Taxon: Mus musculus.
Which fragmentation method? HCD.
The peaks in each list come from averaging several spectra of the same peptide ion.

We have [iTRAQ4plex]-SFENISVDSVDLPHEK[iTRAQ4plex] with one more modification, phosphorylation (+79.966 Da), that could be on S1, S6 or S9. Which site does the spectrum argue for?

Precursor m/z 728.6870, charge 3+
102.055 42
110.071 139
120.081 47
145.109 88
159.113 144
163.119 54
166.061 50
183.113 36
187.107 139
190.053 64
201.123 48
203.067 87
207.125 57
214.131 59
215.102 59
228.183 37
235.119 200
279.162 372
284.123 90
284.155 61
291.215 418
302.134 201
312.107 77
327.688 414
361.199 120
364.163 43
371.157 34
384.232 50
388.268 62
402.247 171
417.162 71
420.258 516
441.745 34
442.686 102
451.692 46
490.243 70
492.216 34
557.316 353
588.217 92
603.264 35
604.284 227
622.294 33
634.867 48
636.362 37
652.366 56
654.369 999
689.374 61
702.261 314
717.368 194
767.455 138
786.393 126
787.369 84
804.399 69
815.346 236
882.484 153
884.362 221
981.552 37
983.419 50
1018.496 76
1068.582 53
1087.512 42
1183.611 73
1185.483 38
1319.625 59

It is S1, and not S6, that fits b3 at 588.217, b4 at 702.261 and b5 at 815.346. Supporting ion data: b3 at 588.217, b4 at 702.261 and b5 at 815.346. Fit: S1, not S9. So it is S1: [iTRAQ4plex]-S[Phospho]FENISVDSVDLPHEK[iTRAQ4plex].

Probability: 0.99
Annotation: imm. E = 102.055; imm. H = 110.071; imm. F = 120.081; tag ion = 145.109; int(SV-CO) = 159.113; int(IS-H2O) = 183.113; int(SV) = 187.107; int(IS) = 201.123; int(DS) = 203.067; int(PH-CO) = 207.125; int(VD) = 215.102; int(PH) = 235.119; y3++ = 279.162; int(SVD-H2O) = 284.123; y1 = 291.215; int(SVD) = 302.134; b1 = 312.107; y4++ = 327.688; b2-H3PO4 = 361.199; int(PHE) = 364.163; y5++ = 384.232; y2-H2O = 402.247; int(DSVD) = 417.162; y2 = 420.258; y6++ = 441.745; b3-H3PO4 = 490.243; y3 = 557.316; b3 = 588.217; b4-H3PO4 = 604.284; y4-H2O = 636.362; y4 = 654.369; b4 = 702.261; b5-H3PO4 = 717.368; y5 = 767.455; b6-H3PO4 = 804.399; b5 = 815.346; y6 = 882.484; b6-H2O = 884.362; y7 = 981.552; b8-H3PO4 = 1018.496; y8 = 1068.582; y9 = 1183.611; b11-H3PO4 = 1319.625